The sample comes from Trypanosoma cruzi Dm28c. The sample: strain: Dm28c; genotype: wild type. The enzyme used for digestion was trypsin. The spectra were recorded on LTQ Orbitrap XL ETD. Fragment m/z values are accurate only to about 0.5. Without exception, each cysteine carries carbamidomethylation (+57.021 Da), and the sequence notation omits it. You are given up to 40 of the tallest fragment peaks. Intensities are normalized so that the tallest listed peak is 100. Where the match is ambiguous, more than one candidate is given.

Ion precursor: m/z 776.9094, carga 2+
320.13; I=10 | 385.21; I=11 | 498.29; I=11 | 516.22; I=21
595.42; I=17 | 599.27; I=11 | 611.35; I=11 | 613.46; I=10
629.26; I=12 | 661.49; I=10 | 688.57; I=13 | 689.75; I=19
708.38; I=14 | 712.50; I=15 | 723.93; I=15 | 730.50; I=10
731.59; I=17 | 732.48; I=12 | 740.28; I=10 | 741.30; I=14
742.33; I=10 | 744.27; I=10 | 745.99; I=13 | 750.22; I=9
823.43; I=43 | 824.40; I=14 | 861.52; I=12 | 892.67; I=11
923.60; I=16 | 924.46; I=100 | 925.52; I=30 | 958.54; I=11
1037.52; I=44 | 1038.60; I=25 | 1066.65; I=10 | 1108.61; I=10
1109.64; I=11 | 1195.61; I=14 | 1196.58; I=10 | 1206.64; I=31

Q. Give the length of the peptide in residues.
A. The peptide is 14 residues long.

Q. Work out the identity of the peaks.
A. [(595.42, "y5"), (708.38, "y6"), (823.43, "y7"), (924.46, "y8"), (1037.52, "y9"), (1108.61, "y10"), (1195.61, "y11"), (516.22, "b5"), (629.26, "b6"), (958.54, "b9"), (611.35, "b6-H2O"), (824.40, "y7 iso1"), (925.52, "y8 iso1"), (1038.60, "y9 iso1"), (1196.58, "y11 iso1")]

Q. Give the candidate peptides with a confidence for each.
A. IDESALTDIYATIK, probability 0.99

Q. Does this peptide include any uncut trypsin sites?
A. No.

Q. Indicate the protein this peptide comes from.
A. DNA topoisomerase (TCDM_04626, V5BG04), residues 366 to 379.